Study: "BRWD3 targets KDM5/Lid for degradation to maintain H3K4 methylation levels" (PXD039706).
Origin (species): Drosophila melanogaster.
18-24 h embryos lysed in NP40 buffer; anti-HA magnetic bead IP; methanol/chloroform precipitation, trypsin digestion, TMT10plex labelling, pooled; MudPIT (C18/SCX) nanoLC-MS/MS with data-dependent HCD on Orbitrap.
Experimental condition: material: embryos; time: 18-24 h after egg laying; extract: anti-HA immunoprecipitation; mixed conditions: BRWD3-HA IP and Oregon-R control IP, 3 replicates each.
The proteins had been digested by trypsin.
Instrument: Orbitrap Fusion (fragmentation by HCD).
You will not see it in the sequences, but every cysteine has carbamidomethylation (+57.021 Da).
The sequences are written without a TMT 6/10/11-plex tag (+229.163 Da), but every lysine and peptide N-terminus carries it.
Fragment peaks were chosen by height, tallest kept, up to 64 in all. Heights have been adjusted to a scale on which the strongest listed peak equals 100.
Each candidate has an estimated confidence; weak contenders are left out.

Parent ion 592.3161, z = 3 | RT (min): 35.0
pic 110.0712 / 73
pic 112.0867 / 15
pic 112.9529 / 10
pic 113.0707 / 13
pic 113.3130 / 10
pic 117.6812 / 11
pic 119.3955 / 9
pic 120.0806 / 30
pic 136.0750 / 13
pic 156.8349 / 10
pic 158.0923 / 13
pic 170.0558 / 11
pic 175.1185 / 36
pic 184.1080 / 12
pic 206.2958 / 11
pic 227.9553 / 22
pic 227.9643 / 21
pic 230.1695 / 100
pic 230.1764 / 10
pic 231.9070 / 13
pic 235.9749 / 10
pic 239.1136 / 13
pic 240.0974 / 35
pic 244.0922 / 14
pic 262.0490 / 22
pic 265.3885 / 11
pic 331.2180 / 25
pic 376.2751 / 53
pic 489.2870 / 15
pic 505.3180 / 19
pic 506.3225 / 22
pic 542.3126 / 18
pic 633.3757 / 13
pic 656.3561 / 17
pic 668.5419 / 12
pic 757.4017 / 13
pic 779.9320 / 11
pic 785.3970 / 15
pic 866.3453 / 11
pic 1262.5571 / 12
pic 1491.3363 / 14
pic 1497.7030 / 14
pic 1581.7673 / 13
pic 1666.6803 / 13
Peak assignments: y1 +K 376.28, y2 +E 505.32, y3 +Q 633.38, b1 +T 331.22, b3 +PN 542.31, b4 +N 656.36, b5 +E 785.40, a5 757.40, intact tag 230.17
Putative peptide: TPNNEQQTQEK
Confidence: 0.99
Elemental formula: C68[13C]8H125N19[15N]2O27; Calculated mass: 1773.9263 Da; Precursor mass error: +0.1 ppm; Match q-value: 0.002; Neutral mass: 1773.926 Da; Stretches of unproven order: P2-N3, Q6-T8